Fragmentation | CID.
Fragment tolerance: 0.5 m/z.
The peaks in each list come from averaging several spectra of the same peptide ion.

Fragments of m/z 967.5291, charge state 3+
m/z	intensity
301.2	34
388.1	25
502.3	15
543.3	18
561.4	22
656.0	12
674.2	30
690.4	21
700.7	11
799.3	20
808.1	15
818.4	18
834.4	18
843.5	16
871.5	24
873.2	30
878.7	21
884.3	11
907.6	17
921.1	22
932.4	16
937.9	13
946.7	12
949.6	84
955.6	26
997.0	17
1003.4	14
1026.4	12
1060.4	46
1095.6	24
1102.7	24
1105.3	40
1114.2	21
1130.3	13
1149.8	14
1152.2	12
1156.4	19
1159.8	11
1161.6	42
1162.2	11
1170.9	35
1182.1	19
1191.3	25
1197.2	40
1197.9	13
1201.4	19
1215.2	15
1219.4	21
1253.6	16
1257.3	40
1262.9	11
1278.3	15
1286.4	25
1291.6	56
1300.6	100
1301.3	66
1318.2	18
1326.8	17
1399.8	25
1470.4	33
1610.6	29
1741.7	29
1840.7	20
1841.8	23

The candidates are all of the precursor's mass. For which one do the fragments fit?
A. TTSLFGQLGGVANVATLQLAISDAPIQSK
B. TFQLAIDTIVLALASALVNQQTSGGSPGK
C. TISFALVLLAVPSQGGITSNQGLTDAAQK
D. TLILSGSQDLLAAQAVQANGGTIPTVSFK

Best fit: B
b and y ions that find a matching peak: 1 for A, 25 for B, 4 for C and 3 for D.

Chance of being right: 0.99
Peak identities: 301.2 y3; 388.1 y4; 502.3 y6; 674.2 b6; 690.4 y8; 808.1 y17++; 818.4 y9; 834.4 y18-H2O++; 843.5 y18++; 871.5 b17++; 921.1 b18++; 949.6 y20++; 997.0 y21-H2O++; 1003.4 b9; 1060.4 y11; 1102.7 b10; 1114.2 y23++; 1156.4 b22++; 1161.6 y24-H2O++; 1170.9 y24++; 1191.3 b23-H2O++; 1197.2 y25-H2O++; 1253.6 y26-H2O++; 1257.3 b25++; 1262.9 y26++; 1291.6 b26-H2O++; 1300.6 b26++; 1326.8 y27++; 1399.8 b13